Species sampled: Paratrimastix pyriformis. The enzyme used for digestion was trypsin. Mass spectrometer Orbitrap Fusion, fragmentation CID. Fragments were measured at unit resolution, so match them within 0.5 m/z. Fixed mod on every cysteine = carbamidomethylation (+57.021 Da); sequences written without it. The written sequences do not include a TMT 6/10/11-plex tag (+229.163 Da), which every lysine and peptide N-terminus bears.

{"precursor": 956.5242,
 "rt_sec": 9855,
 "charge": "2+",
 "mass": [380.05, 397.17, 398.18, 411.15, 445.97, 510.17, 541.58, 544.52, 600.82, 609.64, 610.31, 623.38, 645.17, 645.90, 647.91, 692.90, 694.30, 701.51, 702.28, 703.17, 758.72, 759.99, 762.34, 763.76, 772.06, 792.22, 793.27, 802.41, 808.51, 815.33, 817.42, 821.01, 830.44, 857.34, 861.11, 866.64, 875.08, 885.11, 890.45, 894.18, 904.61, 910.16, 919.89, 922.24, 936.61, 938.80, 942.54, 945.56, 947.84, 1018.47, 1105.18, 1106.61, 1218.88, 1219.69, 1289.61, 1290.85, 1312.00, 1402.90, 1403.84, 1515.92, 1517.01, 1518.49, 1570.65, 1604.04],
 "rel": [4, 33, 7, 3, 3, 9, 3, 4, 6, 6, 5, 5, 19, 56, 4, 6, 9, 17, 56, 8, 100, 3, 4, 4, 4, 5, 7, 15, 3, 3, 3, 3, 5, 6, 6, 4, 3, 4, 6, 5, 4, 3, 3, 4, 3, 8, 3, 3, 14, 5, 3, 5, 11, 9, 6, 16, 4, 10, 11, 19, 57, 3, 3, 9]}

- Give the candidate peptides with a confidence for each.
  LSQGFQQSLALISQY (confidence 0.99)

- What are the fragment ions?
  - 380.05: y3-NH3
- 397.17: y3
- 398.18: y3 M+1
- 510.17: y4
- 623.38: y5
- 694.30: y6
- 762.34: b5
- 890.45: b6
- 947.84: parent-H2O²⁺
- 1018.47: b7
- 1218.88: b9
- 1219.69: b9 M+1
- 1289.61: b10
- 1402.90: b11
- 1403.84: b11 M+1
- 1515.92: b12